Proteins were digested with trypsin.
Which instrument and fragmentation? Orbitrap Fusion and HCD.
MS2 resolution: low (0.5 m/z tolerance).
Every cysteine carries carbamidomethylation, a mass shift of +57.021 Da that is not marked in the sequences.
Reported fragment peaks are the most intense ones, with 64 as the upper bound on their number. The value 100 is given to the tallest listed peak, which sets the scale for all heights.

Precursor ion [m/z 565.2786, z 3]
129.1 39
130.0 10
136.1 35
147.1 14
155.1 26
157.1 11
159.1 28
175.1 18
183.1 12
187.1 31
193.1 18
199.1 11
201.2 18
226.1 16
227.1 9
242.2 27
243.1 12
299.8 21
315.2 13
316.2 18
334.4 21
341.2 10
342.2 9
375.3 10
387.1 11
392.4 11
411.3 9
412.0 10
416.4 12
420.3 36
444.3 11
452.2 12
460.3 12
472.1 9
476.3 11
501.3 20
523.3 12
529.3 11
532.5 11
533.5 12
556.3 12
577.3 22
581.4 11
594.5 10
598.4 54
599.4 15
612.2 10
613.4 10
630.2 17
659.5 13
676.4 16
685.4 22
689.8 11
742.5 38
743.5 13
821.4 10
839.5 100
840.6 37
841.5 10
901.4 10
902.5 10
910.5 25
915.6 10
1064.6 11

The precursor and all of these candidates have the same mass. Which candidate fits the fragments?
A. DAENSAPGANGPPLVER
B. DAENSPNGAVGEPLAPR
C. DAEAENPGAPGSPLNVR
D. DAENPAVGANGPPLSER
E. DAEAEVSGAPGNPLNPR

Answer: C, DAEAENPGAPGSPLNVR.

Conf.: 0.99
Ion assignments: y1-H2O+ = 157.1; a2+ = 159.1; y1+ = 175.1; b2+ = 187.1; y5++ = 299.8; b3+ = 316.2; b4+ = 387.1; y8++ = 420.3; y4+ = 501.3; y5+ = 598.4; y5+ isotope = 599.4; b6-H2O+ = 612.2; b6+ = 630.2; y6+ = 685.4; y7+ = 742.5; y7+ isotope = 743.5; y8+ = 839.5; y8+ isotope = 840.6; y9+ = 910.5; y11+ = 1064.6